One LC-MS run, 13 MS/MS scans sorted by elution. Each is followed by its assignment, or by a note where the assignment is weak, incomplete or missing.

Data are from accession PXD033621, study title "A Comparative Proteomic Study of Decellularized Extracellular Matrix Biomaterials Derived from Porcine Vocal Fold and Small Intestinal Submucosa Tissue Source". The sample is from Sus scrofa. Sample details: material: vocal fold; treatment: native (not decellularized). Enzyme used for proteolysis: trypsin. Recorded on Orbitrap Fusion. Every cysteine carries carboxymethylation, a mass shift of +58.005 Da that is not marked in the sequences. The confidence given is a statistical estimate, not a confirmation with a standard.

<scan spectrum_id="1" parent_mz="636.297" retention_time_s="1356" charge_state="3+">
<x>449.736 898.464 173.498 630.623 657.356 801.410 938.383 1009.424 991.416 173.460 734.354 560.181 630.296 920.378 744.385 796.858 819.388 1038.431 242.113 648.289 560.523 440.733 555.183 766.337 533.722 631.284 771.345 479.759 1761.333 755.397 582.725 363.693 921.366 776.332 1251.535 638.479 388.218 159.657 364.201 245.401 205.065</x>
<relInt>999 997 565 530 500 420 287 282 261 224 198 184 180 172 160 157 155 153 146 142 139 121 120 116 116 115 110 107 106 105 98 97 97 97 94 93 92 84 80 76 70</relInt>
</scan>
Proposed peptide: DGPP(+15.99)GPP(+15.99)GSSGAPGSP(+15.99)GVSGPK
P(correct): 35%
Close rivals: none of these (65%)
Explained peaks: {"242.11": "a3", "363.69": "y8-H2O 2+", "388.22": "y4", "440.73": "y10-H2O 2+", "449.74": "y10 2+", "630.30": "precursor-H2O 3+", "630.62": "precursor-NH3 3+", "657.36": "y7", "734.35": "y17 2+", "744.39": "y8", "776.33": "b9-H2O", "801.41": "y9", "819.39": "y19 2+", "898.46": "y10", "920.38": "b11-H2O", "938.38": "b11", "991.42": "b12-H2O", "1009.42": "b12"}

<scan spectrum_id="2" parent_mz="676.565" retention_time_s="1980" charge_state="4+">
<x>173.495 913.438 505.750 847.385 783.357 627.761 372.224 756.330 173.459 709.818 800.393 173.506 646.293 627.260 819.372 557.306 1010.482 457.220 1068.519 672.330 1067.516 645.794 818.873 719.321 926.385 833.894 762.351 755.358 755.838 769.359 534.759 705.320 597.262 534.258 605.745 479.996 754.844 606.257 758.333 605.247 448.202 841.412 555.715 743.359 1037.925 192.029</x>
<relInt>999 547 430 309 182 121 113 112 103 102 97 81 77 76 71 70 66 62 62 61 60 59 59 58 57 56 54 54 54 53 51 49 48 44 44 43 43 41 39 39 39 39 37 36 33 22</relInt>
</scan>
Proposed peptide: GAP(+15.99)GDRGEP(+15.99)GPP(+15.99)GPAGFAGPP(+15.99)GADGQPGAK
P(correct): 35%
Close rivals: none of these (65%)
Explained peaks: {"372.22": "y4", "457.22": "y10 2+", "505.75": "y11 2+", "534.26": "y12 2+", "534.76": "y12 2+ iso1", "557.31": "y6", "597.26": "b13 2+", "645.79": "b14 2+", "646.29": "b14 2+ iso1", "672.33": "y7", "709.82": "b16 2+", "743.36": "y8", "756.33": "b8", "783.36": "b17 2+", "800.39": "y9", "818.87": "b18 2+", "819.37": "b18 2+ iso1", "847.39": "b19 2+", "913.44": "y10", "926.39": "b10", "1010.48": "y11", "1067.52": "y12", "1068.52": "y12 iso1"}

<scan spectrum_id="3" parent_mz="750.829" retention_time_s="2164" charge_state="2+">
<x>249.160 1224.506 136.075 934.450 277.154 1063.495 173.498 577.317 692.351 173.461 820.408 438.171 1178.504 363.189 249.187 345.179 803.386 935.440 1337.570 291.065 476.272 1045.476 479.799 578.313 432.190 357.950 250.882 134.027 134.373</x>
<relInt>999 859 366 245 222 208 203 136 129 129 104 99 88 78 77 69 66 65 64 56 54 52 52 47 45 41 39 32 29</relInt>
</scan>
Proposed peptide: YICENQDTIS(+27.99)TK
P(correct): 70%
Close rivals: YICENQDTIST(+27.99)K (20%)
The fragments leave the site open.
Explained peaks for the leading candidate: {"136.08": "imm Y", "249.16": "a2", "277.15": "b2", "291.07": "internal-CE", "345.18": "y3-H2O", "363.19": "y3", "438.17": "b3", "476.27": "y4", "577.32": "y5", "692.35": "y6", "803.39": "y7-NH3", "820.41": "y7", "934.45": "y8", "1045.48": "y9-H2O", "1063.50": "y9", "1224.51": "y10"}

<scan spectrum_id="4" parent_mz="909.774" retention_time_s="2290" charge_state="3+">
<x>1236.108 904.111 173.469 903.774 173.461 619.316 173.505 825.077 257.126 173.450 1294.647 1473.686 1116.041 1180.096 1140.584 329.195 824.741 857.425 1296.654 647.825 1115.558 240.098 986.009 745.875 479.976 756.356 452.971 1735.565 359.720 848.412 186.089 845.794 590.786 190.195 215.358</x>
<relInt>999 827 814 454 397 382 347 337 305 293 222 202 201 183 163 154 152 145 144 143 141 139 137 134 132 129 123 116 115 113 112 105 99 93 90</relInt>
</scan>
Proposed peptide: QGAP(+15.99)GASGDRGPP(+15.99)GPVGPP(+15.99)GLTGPSGEPGR
P(correct): 35%
Close rivals: none of these (65%)
Explained peaks: {"186.09": "b2", "240.10": "b3-NH3", "257.13": "b3", "329.20": "y3", "619.32": "y13 2+", "647.83": "y14 2+", "745.88": "y16 2+", "756.36": "y8", "857.43": "y9", "903.77": "precursor-H2O 3+", "904.11": "precursor-NH3 3+", "986.01": "y21 2+", "1115.56": "y24 2+", "1140.58": "y12", "1236.11": "y27 2+", "1294.65": "y14", "1473.69": "b17-NH3"}

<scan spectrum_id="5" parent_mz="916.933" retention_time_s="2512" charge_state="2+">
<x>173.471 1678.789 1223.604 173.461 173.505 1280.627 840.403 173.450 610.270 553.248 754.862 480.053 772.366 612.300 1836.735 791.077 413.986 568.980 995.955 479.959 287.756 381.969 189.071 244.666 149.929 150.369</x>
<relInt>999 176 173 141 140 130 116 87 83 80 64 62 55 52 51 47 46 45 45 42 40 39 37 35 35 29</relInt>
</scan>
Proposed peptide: GPP(+15.99)GPMGPP(+15.99)GLAGPP(+15.99)GESGR
P(correct): 35%
Close rivals: none of these (65%)
Explained peaks: {"553.25": "b6", "610.27": "b7", "612.30": "y13 2+", "754.86": "y16 2+", "772.37": "y8", "1223.60": "y13", "1280.63": "y14", "1678.79": "y18"}

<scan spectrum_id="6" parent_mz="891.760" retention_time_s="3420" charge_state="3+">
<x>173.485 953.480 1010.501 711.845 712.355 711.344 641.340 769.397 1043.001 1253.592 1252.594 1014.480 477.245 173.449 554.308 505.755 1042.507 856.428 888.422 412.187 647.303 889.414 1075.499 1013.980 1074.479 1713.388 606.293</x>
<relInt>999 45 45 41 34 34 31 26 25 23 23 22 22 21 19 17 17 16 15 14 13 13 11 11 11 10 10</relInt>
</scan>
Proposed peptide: GFSGLQGPPGPP(+15.99)GSPGEQGPSGASGPAGPR
P(correct): 35%
Close rivals: none of these (65%)
Explained peaks: {"412.19": "internal-PGEQ", "477.25": "y11 2+", "505.76": "y12 2+", "554.31": "y6", "641.34": "y7", "711.34": "y16 2+", "711.85": "y16 2+ iso1", "769.40": "y9", "856.43": "y10", "888.42": "y20 2+", "953.48": "y11", "1010.50": "y12", "1013.98": "y23 2+", "1014.48": "y23 2+ iso1", "1042.51": "y24 2+", "1043.00": "y24 2+ iso1", "1252.59": "b14", "1253.59": "b14 iso1"}

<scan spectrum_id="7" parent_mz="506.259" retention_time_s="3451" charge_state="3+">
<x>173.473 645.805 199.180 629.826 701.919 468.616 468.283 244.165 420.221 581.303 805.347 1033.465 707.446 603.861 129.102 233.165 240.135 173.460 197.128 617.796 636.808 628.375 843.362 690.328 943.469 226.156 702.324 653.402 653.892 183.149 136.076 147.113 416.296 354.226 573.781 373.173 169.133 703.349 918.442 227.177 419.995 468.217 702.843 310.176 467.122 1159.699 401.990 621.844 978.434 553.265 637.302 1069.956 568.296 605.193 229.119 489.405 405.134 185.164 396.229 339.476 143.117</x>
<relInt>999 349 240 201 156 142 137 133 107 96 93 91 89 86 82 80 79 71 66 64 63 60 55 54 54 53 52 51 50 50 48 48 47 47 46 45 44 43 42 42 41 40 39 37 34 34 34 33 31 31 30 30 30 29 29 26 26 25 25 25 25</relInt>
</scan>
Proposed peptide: LLGSLDIDHN(+0.98)QYK
P(correct): 90%
Close rivals: LLGSLDIDHNQ(+0.98)YK (10%)
The fragments leave the site open.
Explained peaks for the leading candidate: {"129.10": "y1-H2O", "136.08": "imm Y", "147.11": "y1", "199.18": "a2", "227.18": "b2", "310.18": "y2", "373.17": "internal-GSLD", "553.27": "y4", "573.78": "y9 2+", "636.81": "y11-H2O 2+", "637.30": "y11-NH3 2+", "645.81": "y11 2+", "690.33": "y5", "805.35": "y6", "918.44": "y7", "1033.47": "y8"}

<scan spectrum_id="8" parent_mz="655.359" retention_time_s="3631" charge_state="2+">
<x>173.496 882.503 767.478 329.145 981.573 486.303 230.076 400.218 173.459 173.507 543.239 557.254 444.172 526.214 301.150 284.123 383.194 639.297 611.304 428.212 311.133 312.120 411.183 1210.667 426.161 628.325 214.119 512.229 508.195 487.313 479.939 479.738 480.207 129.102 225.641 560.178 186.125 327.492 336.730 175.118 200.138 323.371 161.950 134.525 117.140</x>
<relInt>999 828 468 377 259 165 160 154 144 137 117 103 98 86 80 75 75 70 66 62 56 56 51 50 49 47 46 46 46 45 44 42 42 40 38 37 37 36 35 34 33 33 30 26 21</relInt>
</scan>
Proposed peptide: VNN(+0.98)VDLPAPITR
P(correct): 80%
Close rivals: VN(+0.98)NVDLPAPITR (15%)
The fragments leave the site open.
Explained peaks for the leading candidate: {"175.12": "y1", "186.13": "a2", "214.12": "b2", "230.08": "internal-NN(+0.98)", "301.15": "a3", "311.13": "b3-H2O", "312.12": "b3-NH3", "329.15": "b3", "400.22": "a4", "411.18": "b4-NH3", "428.21": "b4", "444.17": "internal-NN(+0.98)VD", "486.30": "y4", "526.21": "b5-NH3", "543.24": "b5", "639.30": "b6-NH3", "767.48": "y7", "882.50": "y8", "981.57": "y9"}

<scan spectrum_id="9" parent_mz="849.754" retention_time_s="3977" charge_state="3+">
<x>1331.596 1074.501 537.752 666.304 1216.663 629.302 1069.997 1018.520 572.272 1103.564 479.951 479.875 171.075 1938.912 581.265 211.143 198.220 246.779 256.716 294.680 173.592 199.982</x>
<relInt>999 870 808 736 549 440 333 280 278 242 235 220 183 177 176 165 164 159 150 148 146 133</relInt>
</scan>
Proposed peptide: VVPLP(+15.99)GPP(+15.99)GAEGLP(+15.99)GSP(+15.99)GFQGPQGDR
P(correct): 35%
Close rivals: none of these (65%)
Explained peaks: {"171.08": "internal-P(+15.99)G", "211.14": "internal-PL", "537.75": "y10 2+", "572.27": "y5", "581.27": "y11 2+", "629.30": "y6", "666.30": "y13 2+", "1070.00": "y22 2+", "1074.50": "y10", "1103.56": "b12", "1216.66": "b13", "1331.60": "y13"}

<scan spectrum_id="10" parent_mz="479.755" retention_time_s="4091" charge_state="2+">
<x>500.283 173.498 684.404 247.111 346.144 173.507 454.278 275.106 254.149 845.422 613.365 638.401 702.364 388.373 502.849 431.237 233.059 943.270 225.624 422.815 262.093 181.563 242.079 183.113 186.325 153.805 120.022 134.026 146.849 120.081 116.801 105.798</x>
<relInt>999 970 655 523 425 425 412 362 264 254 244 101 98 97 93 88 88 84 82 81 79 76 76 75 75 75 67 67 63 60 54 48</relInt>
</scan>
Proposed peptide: LCAIPS(+27.99)LR
P(correct): 85%
Close rivals: none of these (15%)
Explained peaks: {"233.06": "internal-CA", "247.11": "a2", "275.11": "b2", "346.14": "b3", "500.28": "y4", "613.37": "y5", "684.40": "y6", "845.42": "y7"}

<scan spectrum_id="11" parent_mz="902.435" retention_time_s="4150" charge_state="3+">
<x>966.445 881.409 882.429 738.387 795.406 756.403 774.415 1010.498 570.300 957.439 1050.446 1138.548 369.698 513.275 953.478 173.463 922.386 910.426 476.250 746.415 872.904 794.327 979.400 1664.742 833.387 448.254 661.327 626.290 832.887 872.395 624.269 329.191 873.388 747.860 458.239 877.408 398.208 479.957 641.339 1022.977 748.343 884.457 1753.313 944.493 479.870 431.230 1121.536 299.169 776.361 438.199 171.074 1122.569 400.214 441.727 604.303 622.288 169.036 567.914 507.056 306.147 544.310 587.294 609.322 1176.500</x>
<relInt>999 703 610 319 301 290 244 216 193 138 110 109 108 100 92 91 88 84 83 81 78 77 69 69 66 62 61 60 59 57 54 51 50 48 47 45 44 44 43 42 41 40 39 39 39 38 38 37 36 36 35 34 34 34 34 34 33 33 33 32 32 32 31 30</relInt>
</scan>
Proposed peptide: GFTGLQGLP(+15.99)GPP(+15.99)GPSGDQGASGPAGPSGPR
P(correct): 75%
Close rivals: none of these (25%)
Explained peaks: {"171.07": "internal-P(+15.99)G", "299.17": "internal-GLQ", "306.15": "b3", "329.19": "y3", "369.70": "y8 2+", "398.21": "y9 2+", "438.20": "internal-P(+15.99)GPP(+15.99)G", "441.73": "y10 2+", "448.25": "a5", "458.24": "b5-H2O", "476.25": "b5", "513.28": "y5", "570.30": "y6", "587.29": "b6-NH3", "604.30": "b6", "641.34": "y7", "661.33": "b7", "738.39": "y8", "746.42": "a8", "747.86": "y17 2+", "756.40": "b8-H2O", "774.42": "b8", "776.36": "y18 2+", "795.41": "y9", "832.89": "y19 2+", "833.39": "y19 2+ iso1", "872.40": "y20-H2O 2+", "872.90": "y20-NH3 2+", "881.41": "y20 2+", "882.43": "y10", "944.49": "b10", "953.48": "y11", "957.44": "y22-H2O 2+", "966.45": "y22 2+", "1010.50": "y12", "1022.98": "y23 2+", "1121.54": "y13-NH3", "1138.55": "y13", "1664.74": "y19"}

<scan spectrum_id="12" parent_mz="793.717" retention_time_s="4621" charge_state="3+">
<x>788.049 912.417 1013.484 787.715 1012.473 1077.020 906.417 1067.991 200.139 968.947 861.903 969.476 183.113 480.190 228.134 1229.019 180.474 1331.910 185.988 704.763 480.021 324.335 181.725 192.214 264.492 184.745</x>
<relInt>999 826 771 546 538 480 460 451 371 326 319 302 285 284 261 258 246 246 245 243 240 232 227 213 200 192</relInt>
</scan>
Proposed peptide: QVQSLTCEVDALKGTN(+0.98)ESLER
P(correct): 75%
Close rivals: none of these (25%)
Explained peaks: {"200.14": "a2", "228.13": "b2", "787.72": "precursor-H2O 3+", "788.05": "precursor-NH3 3+", "861.90": "y15 2+", "906.42": "y8", "912.42": "y16 2+", "968.95": "y17 2+", "1012.47": "y18 2+", "1067.99": "y19-NH3 2+"}

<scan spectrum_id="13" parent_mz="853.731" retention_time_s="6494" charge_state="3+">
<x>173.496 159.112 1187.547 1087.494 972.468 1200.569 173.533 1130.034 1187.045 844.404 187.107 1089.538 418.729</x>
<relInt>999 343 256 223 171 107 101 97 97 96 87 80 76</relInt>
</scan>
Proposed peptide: SVDGQEDSIWELLN(+0.98)QAQEHFGR
P(correct): 55%
Close rivals: SVDGQEDSIWELLNQ(+0.98)AQEHFGR (5%); none of these (40%)
The fragments leave the site open.
Explained peaks for the leading candidate: {"159.11": "a2", "187.11": "b2", "844.40": "y7", "972.47": "y8", "1087.49": "y9", "1187.05": "y20 2+", "1187.55": "y20 2+ iso1", "1200.57": "y10"}